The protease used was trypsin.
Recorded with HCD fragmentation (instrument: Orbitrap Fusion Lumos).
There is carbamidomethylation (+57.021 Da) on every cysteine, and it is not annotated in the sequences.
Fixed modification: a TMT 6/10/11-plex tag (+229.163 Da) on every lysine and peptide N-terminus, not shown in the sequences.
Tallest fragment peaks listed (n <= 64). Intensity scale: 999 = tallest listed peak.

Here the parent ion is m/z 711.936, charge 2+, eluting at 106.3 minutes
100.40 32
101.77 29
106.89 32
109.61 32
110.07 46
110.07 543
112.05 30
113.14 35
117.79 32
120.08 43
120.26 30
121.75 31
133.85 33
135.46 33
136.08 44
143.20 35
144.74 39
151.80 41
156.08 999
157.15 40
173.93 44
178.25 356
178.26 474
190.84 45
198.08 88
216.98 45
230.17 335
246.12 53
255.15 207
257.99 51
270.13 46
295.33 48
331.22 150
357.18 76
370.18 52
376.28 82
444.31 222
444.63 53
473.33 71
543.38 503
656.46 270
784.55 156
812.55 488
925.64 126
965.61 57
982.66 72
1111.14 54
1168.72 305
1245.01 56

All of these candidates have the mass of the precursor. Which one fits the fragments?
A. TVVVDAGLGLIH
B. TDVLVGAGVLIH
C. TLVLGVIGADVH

Answer C: TLVLGVIGADVH.

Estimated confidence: 0.99
Fragment matches:
m/z 110.07: immonium H
m/z 156.08: y1
m/z 230.17: whole tag
m/z 255.15: y2
m/z 331.22: b1
m/z 357.18: IGAD internal
m/z 370.18: y3
m/z 444.31: b2
m/z 543.38: b3
m/z 656.46: b4
m/z 784.55: a6
m/z 812.55: b6
m/z 925.64: b7
m/z 982.66: b8
m/z 1168.72: b10